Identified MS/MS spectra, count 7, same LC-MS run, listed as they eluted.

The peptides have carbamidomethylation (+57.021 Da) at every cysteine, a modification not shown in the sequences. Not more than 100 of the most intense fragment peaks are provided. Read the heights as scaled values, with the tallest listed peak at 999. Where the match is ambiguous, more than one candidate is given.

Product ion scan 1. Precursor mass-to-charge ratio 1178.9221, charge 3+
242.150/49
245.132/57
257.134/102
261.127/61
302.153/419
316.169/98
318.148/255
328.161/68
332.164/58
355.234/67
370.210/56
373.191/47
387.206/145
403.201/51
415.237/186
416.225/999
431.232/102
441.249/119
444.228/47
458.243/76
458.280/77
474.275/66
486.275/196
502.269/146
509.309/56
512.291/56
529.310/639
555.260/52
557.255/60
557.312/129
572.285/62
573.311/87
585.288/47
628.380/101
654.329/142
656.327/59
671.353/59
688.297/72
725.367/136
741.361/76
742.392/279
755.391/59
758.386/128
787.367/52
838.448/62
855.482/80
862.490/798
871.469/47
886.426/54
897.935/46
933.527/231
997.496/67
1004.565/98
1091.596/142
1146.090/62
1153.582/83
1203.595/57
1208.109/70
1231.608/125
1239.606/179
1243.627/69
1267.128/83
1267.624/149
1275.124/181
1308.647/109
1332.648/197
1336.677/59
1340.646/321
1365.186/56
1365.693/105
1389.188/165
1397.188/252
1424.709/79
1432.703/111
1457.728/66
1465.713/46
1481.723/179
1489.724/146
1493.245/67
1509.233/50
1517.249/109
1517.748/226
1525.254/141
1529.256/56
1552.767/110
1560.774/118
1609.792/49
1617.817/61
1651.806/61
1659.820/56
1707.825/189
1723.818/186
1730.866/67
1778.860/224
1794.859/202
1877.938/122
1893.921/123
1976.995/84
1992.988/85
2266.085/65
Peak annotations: 245.132 [internal ML]; 302.153 [b3]; 316.169 [internal MLA]; 328.161 [internal AANA]; 370.210 [internal LAAN]; 373.191 [internal IMAG]; 387.206 [internal MLAA]; 415.237 [b4]; 416.225 [y4]; 458.280 [a5]; 486.275 [b5]; 529.310 [y5]; 557.312 [b6]; 628.380 [y6]; 654.329 [b7-17]; 671.353 [b7]; 725.367 [b8-17]; 741.361 [y14^2+]; 742.392 [b8]; 838.448 [b9-17]; 855.482 [b9]; 862.490 [y8]; 897.935 [y18^2+]; 933.527 [y9]; 1004.565 [y10]; 1091.596 [y11]; 1153.582 [y23^2+]; 1239.606 [y25^2+]; 1275.124 [y26^2+]; 1308.647 [y27-64^2+]; 1340.646 [y27^2+]; 1365.186 [y28-64^2+]; 1365.693 [y28-64^2+ isotope]; 1397.188 [y28^2+]; 1432.703 [y29^2+]; 1457.728 [y30-64^2+]; 1481.723 [y14]; 1489.724 [y30^2+]; 1493.245 [y31-64^2+]; 1525.254 [y31^2+]; 1560.774 [y32^2+]; 1609.792 [y15]; 1659.820 [y17-64]; 1723.818 [y17]; 1730.866 [y18-64]; 1794.859 [y18]; 1893.921 [y19]; 1992.988 [y20]
Proposed sequence: AVMLAANAIMAGDAEIVVAGGQENM(+15.99)SAAPHVLPGSR, probability 99%
Formula: C149H248N44O49S3
Matched intensity: 64%
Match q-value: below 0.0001
Protein's organism: Cupriavidus necator

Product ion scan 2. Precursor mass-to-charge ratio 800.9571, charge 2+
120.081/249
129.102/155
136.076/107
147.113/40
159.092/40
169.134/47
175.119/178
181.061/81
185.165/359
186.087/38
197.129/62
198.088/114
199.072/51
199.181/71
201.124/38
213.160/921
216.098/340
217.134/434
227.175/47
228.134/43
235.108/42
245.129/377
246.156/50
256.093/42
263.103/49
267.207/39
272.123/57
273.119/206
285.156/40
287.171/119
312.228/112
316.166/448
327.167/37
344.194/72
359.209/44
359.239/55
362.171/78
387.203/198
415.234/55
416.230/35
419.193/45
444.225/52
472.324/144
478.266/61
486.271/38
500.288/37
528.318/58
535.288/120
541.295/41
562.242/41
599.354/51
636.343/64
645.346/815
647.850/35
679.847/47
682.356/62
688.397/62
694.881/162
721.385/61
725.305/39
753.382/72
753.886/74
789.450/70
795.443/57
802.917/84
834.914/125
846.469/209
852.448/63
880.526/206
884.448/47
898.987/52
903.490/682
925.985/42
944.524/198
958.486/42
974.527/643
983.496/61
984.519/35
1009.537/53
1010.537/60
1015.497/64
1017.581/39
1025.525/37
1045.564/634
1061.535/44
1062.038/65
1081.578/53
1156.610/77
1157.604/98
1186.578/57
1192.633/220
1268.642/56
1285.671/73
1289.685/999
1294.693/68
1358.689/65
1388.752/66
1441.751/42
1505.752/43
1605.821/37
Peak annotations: 120.081 [immonium F]; 169.134 [internal VP-28]; 175.119 [y1]; 185.165 [a2]; 186.087 [internal AGG]; 197.129 [internal VP]; 199.181 [internal IL-28]; 213.160 [b2]; 217.134 [internal PF-28]; 227.175 [internal IL]; 245.129 [internal PF]; 246.156 [y2]; 312.228 [b3]; 316.166 [internal PFA]; 344.194 [internal VPF]; 359.239 [y3]; 387.203 [internal PFAA]; 415.234 [internal VPFA]; 444.225 [internal PFAAG]; 472.324 [y4]; 636.343 [y13-18^2+]; 645.346 [y13^2+]; 688.397 [y6]; 694.881 [y14^2+]; 789.450 [y7]; 846.469 [y8]; 903.490 [y9]; 974.527 [y10]; 1045.564 [y11]; 1192.633 [y12]; 1289.685 [y13]; 1388.752 [y14]
Proposed sequence: LVVPFAAGGTTDILAR, probability 99%
Formula: C73H121N19O21
Matched intensity: 65%
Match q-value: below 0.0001
Protein's organism: Cupriavidus necator
Likely co-fragmented peptide: SQGVDFVYFGGYHPEM(+15.99)GLLLR, charge 3, m/z 801.06; its peaks: 216.098 [b2]; 273.119 [b3]; 944.524 [y8]; 1081.578 [y9]; 1358.689 [y12]; 1505.752 [y13]

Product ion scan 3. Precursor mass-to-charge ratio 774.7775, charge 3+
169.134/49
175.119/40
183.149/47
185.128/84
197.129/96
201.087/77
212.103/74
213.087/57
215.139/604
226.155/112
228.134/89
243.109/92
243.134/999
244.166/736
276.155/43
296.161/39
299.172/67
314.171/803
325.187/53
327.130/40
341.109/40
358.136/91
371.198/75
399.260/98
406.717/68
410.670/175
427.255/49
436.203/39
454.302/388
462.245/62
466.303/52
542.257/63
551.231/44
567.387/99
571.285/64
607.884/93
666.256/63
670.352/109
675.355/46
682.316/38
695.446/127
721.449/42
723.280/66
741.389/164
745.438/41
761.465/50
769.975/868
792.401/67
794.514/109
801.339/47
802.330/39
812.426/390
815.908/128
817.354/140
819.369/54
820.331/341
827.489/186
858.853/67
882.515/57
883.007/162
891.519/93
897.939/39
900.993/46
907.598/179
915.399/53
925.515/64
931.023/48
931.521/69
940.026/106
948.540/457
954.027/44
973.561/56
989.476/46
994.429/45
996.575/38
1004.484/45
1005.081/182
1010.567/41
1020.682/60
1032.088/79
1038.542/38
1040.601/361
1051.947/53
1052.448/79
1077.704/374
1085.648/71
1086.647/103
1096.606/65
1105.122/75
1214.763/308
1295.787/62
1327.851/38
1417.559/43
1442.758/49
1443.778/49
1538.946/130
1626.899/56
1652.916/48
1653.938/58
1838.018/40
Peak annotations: 185.128 [internal AL]; 201.087 [internal EA]; 212.103 [internal PN]; 213.087 [internal DP]; 215.139 [a2]; 226.155 [y2-18]; 228.134 [internal LN]; 243.109 [internal NQ]; 243.134 [b2]; 244.166 [y2]; 296.161 [b3-18]; 299.172 [internal ALN]; 314.171 [b3]; 325.187 [internal PNI]; 327.130 [internal DPN]; 358.136 [internal NQD]; 399.260 [a4]; 427.255 [b4]; 454.302 [y4]; 462.245 [internal PNIH]; 567.387 [y5]; 607.884 [y11^2+]; 695.446 [y6]; 721.449 [y13^2+]; 761.465 [y14-17^2+]; 769.975 [y14^2+]; 794.514 [y7]; 827.489 [y15^2+]; 882.515 [y16-18^2+]; 883.007 [y16-17^2+]; 891.519 [y16^2+]; 907.598 [y8]; 940.026 [y17-17^2+]; 948.540 [y17^2+]; 996.575 [y18-17^2+]; 1005.081 [y18^2+]; 1020.682 [y9]; 1032.088 [y19-17^2+]; 1040.601 [y19^2+]; 1077.704 [y10]; 1096.606 [y20-17^2+]; 1105.122 [y20^2+]; 1214.763 [y11]; 1327.851 [y12]; 1538.946 [y14]
Proposed sequence: IEALNQDPNIHGILVQLPLPK, probability 99%
Formula: C106H176N28O30
Matched intensity: 69%
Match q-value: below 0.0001
Protein's organism: Cupriavidus necator

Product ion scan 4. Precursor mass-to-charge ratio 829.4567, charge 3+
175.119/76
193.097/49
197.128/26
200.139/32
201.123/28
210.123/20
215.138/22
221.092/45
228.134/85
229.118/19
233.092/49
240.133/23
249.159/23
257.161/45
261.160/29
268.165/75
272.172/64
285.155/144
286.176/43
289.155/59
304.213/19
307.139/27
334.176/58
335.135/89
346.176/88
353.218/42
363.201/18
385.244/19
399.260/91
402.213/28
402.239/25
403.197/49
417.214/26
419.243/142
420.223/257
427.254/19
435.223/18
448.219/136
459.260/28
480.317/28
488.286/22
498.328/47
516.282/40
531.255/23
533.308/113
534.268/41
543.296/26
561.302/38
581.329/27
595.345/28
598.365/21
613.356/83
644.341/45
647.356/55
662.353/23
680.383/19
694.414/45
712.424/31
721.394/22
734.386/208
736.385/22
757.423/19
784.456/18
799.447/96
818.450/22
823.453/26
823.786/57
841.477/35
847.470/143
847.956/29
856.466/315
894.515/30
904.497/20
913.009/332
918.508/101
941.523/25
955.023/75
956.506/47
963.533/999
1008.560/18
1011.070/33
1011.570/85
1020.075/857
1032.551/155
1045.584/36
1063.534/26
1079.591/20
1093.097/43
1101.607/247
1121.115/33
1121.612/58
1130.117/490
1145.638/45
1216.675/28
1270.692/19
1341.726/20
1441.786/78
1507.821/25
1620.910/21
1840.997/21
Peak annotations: 175.119 [y1]; 193.097 [internal GY-28]; 197.128 [internal LT-18]; 200.139 [a3]; 201.123 [internal LS]; 210.123 [y3^2+]; 215.138 [internal LT]; 221.092 [internal GY]; 228.134 [b3]; 229.118 [internal LD]; 257.161 [a4]; 285.155 [b4]; 334.176 [internal IGY]; 385.244 [internal ALSL]; 402.213 [y3-17]; 419.243 [y3]; 420.223 [a5]; 435.223 [internal GYLT]; 448.219 [b5]; 533.308 [a6]; 534.268 [y4]; 543.296 [b6-18]; 561.302 [b6]; 644.341 [b7-18]; 647.356 [y5]; 662.353 [b7]; 721.394 [y13^2+]; 734.386 [y6]; 757.423 [b8-18]; 799.447 [y14^2+]; 823.453 [prec-18^3+]; 823.786 [prec-17^3+]; 847.470 [y7]; 847.956 [y15-17^2+]; 856.466 [y15^2+]; 904.497 [y16-17^2+]; 913.009 [y16^2+]; 918.508 [y8]; 955.023 [y17-17^2+]; 963.533 [y17^2+]; 1011.070 [y18-18^2+]; 1011.570 [y18-17^2+]; 1020.075 [y18^2+]; 1032.551 [y9]; 1045.584 [b10]; 1093.097 [y19-17^2+]; 1101.607 [y19^2+]; 1121.115 [y20-18^2+]; 1121.612 [y20-17^2+]; 1130.117 [y20^2+]; 1145.638 [y10]; 1216.675 [y11]; 1270.692 [b12]; 1341.726 [b13]; 1441.786 [y13]
Proposed sequence: GGIGYLTLNRPQALNALSLDMIR, probability 99%
Formula: C109H184N32O32S
Matched intensity: 79%
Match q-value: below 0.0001
Protein's organism: Cupriavidus necator

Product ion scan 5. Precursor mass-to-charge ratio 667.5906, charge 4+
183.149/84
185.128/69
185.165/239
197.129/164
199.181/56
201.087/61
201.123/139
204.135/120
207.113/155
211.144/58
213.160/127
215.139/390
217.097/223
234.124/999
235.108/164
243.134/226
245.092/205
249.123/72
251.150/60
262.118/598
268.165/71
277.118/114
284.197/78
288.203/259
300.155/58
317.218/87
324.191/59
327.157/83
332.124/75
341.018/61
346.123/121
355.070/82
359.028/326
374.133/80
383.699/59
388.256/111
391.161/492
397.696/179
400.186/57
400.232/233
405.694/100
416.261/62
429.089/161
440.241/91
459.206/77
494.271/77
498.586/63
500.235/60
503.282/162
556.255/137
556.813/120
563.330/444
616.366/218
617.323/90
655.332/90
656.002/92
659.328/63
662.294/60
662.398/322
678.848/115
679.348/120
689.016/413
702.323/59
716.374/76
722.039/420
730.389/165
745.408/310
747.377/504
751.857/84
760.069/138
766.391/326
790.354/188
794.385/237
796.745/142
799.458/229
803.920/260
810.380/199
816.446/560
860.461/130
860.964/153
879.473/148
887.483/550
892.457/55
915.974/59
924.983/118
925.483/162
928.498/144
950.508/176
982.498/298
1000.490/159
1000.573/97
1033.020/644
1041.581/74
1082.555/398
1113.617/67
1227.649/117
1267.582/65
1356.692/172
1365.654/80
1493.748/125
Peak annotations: 185.128 [internal AL]; 185.165 [internal IV-28]; 201.123 [internal VT]; 213.160 [internal IV]; 215.139 [internal EI-28]; 234.124 [a2]; 243.134 [internal EI]; 245.092 [b2-17]; 249.123 [internal FE-28]; 251.150 [internal LH]; 262.118 [b2]; 277.118 [internal FE]; 288.203 [y2]; 300.155 [internal DAL]; 346.123 [internal TDE]; 374.133 [b3-17]; 391.161 [b3]; 400.232 [y6^2+]; 416.261 [y3]; 459.206 [internal TDEL]; 498.586 [y12^3+]; 556.813 [y9^2+]; 563.330 [y4]; 655.332 [y16^3+]; 662.398 [y5]; 678.848 [y11^2+]; 679.348 [y11^2+ isotope]; 689.016 [y17^3+]; 722.039 [y18^3+]; 747.377 [y12^2+]; 799.458 [y6]; 803.920 [y13^2+]; 860.461 [y14^2+]; 860.964 [y14^2+ isotope]; 915.974 [y15-18^2+]; 924.983 [y15^2+]; 925.483 [y15^2+ isotope]; 928.498 [y7]; 982.498 [y16^2+]; 1033.020 [y17^2+]; 1041.581 [y8]; 1082.555 [y18^2+]; 1227.649 [y10]; 1356.692 [y11]; 1493.748 [y12]
Proposed sequence: NFEIVTDELLHEDALEHVFQLR, probability 99%
Formula: C120H183N31O38
Matched intensity: 58%
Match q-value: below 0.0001
Protein's organism: Cupriavidus necator
Likely co-fragmented peptide: YAPVACAGPLLAAEIDALGK, charge 3, m/z 667.36; its peaks: 204.135 [y2]; 235.108 [b2]; 317.218 [y3]; 388.256 [y4]; 503.282 [y5]; 616.366 [y6]; 662.294 [b6]; 745.408 [y7]; 790.354 [b8]; 816.446 [y8]; 887.483 [y9]; 1000.490 [b10]

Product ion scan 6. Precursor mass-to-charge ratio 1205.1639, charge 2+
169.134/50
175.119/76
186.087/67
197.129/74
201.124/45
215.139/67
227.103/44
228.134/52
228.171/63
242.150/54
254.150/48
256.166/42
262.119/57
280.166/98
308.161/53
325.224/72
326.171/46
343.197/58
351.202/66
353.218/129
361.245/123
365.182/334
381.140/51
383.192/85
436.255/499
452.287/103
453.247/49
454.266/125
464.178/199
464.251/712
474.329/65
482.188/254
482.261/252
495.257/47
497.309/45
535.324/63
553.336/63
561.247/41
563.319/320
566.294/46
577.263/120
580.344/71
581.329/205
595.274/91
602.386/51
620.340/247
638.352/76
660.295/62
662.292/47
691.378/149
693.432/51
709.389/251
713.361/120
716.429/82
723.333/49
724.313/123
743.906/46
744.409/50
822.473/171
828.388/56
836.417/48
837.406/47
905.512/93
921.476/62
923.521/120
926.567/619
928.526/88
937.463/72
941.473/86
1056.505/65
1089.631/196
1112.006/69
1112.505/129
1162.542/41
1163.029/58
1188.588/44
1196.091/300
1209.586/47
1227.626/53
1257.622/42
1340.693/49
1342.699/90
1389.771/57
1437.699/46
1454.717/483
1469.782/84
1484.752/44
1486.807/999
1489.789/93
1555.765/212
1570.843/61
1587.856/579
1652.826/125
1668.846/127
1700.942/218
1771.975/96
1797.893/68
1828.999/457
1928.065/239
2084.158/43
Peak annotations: 169.134 [internal PV-28]; 197.129 [internal PV]; 215.139 [internal IT]; 227.103 [b2]; 228.134 [internal LN]; 242.150 [internal QI]; 254.150 [internal PVG]; 256.166 [internal VGV]; 308.161 [b3-18]; 326.171 [b3]; 343.197 [internal QIT]; 353.218 [internal PVGV]; 361.245 [y3]; 365.182 [b4-18]; 383.192 [b4]; 452.287 [internal PVGVV]; 453.247 [internal PLNQ]; 454.266 [a5]; 464.251 [b5-18]; 474.329 [y4]; 482.261 [b5]; 553.336 [a6]; 561.247 [internal PWNY]; 563.319 [b6-18]; 581.329 [b6]; 602.386 [y5]; 620.340 [b7-18]; 638.352 [b7]; 691.378 [b8-18]; 709.389 [b8]; 716.429 [y6]; 743.906 [y12^2+]; 744.409 [y12^2+ isotope]; 822.473 [b9]; 905.512 [b10-18]; 923.521 [b10]; 926.567 [y8]; 1089.631 [y9]; 1469.782 [y12-17]; 1486.807 [y12]; 1587.856 [y13]; 1700.942 [y14]; 1771.975 [y15]; 1828.999 [y16]; 1928.065 [y17]; 2084.158 [y19]
Proposed sequence: EPVGVVGAITPWNYPLNQITLK, probability 99%
Formula: C113H177N27O31
Matched intensity: 61%
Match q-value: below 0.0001
Protein's organism: Cupriavidus necator

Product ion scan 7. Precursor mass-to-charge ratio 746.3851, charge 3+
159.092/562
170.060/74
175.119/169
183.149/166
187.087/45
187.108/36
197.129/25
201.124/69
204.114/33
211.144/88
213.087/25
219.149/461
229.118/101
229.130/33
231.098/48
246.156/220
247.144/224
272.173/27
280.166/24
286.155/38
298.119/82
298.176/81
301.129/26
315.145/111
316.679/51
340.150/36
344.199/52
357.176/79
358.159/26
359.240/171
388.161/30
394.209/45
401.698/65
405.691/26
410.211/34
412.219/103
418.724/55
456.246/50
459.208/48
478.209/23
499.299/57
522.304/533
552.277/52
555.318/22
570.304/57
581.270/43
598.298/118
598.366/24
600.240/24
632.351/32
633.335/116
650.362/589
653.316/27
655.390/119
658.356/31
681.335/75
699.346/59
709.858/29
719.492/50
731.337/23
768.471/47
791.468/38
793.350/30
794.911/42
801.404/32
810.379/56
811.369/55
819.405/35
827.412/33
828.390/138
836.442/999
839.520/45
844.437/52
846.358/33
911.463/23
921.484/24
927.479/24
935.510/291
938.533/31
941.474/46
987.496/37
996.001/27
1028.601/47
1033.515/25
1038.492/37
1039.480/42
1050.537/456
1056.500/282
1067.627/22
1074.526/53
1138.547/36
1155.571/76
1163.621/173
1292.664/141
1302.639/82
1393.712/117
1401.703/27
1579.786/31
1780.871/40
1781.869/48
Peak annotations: 159.092 [immonium W]; 175.119 [y1]; 183.149 [internal PI-28]; 201.124 [internal IS]; 211.144 [internal PI]; 213.087 [internal TE-18]; 219.149 [a2]; 229.118 [internal LD]; 231.098 [internal TE]; 246.156 [y2]; 247.144 [b2]; 280.166 [internal PIS-18]; 286.155 [internal VW]; 298.176 [internal PIS]; 301.129 [internal NW]; 315.145 [internal WQ]; 340.150 [internal ELD-18]; 344.199 [b3]; 358.159 [internal ELD]; 359.240 [y3]; 388.161 [internal SNW]; 410.211 [y6-17^2+]; 412.219 [internal PISN]; 418.724 [y6^2+]; 459.208 [internal TELD]; 478.209 [internal WQY]; 522.304 [y4]; 598.298 [internal PISNW]; 633.335 [y5-17]; 650.362 [y5]; 658.356 [b6]; 699.346 [internal PISNWT]; 827.412 [b7-17]; 836.442 [y6]; 844.437 [b7]; 927.479 [b8-18]; 935.510 [y7]; 987.496 [y16-17^2+]; 996.001 [y16^2+]; 1033.515 [y8-17]; 1050.537 [y8]; 1074.526 [b9]; 1163.621 [y9]; 1292.664 [y10]; 1302.639 [b11]; 1393.712 [y11]; 1401.703 [b12]; 1579.786 [y12]; 1780.871 [y14]; 1781.869 [y14 isotope]
Proposed sequence: VFPISNWTELDVWQYIAR, probability 99%
Formula: C107H153N25O28
Matched intensity: 74%
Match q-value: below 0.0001
Protein's organism: Cupriavidus necator

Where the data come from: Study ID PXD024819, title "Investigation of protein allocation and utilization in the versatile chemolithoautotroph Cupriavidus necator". The sample originates from Cupriavidus necator H16. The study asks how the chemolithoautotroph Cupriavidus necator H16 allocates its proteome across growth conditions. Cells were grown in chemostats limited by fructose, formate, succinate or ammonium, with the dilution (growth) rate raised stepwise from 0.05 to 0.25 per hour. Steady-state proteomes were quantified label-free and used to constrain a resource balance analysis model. Sample conditions: strain: H16 (DSM 428); genome: GCA_000009285.2; material: whole cells; setting: chemostat steady state; medium: minimal medium, ammonium limitation (fructose carbon source); dilution rate: 0.20 per hour. The protease here was trypsin. These are HCD spectra acquired on Q Exactive HF.